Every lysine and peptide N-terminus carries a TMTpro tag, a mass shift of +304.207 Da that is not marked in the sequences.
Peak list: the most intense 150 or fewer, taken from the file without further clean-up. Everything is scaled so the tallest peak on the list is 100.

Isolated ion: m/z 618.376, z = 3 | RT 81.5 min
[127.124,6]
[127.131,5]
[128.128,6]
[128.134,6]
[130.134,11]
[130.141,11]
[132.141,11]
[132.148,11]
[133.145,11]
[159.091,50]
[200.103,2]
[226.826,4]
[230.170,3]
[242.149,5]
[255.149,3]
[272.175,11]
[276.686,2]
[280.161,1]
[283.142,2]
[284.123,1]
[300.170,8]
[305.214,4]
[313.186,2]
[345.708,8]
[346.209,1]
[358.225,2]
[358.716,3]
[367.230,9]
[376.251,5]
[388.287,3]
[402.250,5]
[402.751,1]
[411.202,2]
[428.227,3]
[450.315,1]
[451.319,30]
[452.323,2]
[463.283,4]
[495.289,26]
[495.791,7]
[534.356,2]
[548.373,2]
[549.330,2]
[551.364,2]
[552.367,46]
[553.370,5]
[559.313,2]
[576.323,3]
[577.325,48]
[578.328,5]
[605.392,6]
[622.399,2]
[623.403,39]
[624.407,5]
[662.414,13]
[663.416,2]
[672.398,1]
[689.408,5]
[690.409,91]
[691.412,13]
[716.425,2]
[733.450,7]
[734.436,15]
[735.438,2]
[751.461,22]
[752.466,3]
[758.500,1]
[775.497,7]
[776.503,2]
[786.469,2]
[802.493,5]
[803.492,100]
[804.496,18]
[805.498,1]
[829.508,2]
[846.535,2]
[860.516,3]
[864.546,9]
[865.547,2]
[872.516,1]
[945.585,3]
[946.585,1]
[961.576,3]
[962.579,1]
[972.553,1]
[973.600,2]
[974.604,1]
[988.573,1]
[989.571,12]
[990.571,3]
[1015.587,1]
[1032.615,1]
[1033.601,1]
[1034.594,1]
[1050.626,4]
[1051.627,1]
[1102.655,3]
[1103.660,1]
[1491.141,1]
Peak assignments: y1 = 451.319 | y2 = 552.367 | y2++ = 276.686 | y3 = 623.403 | y4 = 751.461 | y5 = 864.546 | y6 = 1050.626 | b1 = 376.251 | b2 = 463.283 | b3 = 577.325 | b4 = 690.409 | b5 = 803.492 | b6 = 989.571 | b7 = 1102.655 | y2-H2O = 534.356 | y3-H2O = 605.392 | y4-H2O = 733.450 | y4-NH3 = 734.436 | y4-H2O++ = 367.230 | y5-H2O = 846.535 | y6-H2O = 1032.615 | y6-NH3 = 1033.601 | b3-H2O = 559.313 | b4-H2O = 672.398 | b5-NH3 = 786.469 | b6-NH3 = 972.553 | a3 = 549.330 | a4 = 662.414 | a5 = 775.497 | a6 = 961.576 | int QA = 200.103 | int LQ = 242.149 | int IW-CO = 272.175 | int IW = 300.170 | int LQA = 313.186 | int WLQ = 428.227 | imm. W = 159.091 | cleaved tag = 305.214 | reporter = 127.124 | reporter = 127.131 | reporter = 128.128 | reporter = 128.134 | reporter = 130.134 | reporter = 130.141 | reporter = 132.141 | reporter = 132.148 | reporter = 133.145 | y1 M+1 = 452.323 | y2 M+1 = 553.370 | b3 M+1 = 578.328 | y3 M+1 = 624.407 | a4 M+1 = 663.416 | b4 M+1 = 691.412 | y4-NH3 M+1 = 735.438 | y4 M+1 = 752.466 | a5 M+1 = 776.503 | b5 M+1 = 804.496 | b5 M+2 = 805.498 | y5 M+1 = 865.547 | a6 M+1 = 962.579 | b6 M+1 = 990.571 | y6 M+1 = 1051.627 | b7 M+1 = 1103.660
Likeliest peptide: ASNLIWLQATK (prob. 99%)
PTMs: only the fixed ones
Calculated mass: 1852.1068 Da
Bonds covered: 10 of 10
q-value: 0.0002
Protein's organism: Bdellovibrio bacteriovorus
Observed mass: 1852.106 Da

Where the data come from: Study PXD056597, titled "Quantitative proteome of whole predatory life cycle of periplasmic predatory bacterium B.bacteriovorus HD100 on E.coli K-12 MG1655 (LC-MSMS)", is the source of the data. Sample source (organism): Bdellovibrio bacteriovorus HD100. The sample: strain: HD100 and K-12 MG1655; material: cell pellet; genotype: wild type; medium: Ca/HEPES buffer. Proteins were subjected to digestion with trypsin. Acquired on Orbitrap Fusion Lumos.